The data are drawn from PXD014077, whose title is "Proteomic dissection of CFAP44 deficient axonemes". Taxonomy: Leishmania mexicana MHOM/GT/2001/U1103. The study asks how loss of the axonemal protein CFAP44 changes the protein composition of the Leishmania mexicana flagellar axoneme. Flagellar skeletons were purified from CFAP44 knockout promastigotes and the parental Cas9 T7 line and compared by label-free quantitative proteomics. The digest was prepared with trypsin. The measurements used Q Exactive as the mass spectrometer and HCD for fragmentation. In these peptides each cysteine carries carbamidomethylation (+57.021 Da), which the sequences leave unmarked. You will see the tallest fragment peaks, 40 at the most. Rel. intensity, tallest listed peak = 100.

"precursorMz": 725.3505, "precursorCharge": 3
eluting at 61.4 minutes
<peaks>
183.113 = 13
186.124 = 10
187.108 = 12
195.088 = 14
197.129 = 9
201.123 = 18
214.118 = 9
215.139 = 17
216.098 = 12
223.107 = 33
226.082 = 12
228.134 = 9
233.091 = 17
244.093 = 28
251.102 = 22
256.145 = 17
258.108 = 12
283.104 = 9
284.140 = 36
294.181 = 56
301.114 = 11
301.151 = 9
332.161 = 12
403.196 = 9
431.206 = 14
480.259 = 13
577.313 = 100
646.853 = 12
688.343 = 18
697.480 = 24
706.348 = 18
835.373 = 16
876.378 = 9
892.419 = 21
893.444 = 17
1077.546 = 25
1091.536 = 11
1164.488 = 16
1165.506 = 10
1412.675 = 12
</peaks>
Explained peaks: y4 = 577.313, y2 = 294.181, y8 = 1077.546, y6 = 892.419, y5-H2O = 688.343, y5 = 706.348, PWF internal = 431.206, y3 = 480.259, NEG internal = 301.114, b4-H2O = 403.196, NEG-H2O internal = 283.104, SVN internal = 301.151
Top candidate: GIYSVNEGNYGKWEPWFK
How sure: 90%
Mods: none | Theoretical neutral mass: 2173.0269 Da | Matched intensity: 41% | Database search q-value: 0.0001 | Protein: fructose-bisphosphatase (LMXM_04_1160, E9AK97) | Neutral mass: 2173.030 Da | Order taken from the database: G1-Y10, G11-K12, F17-K18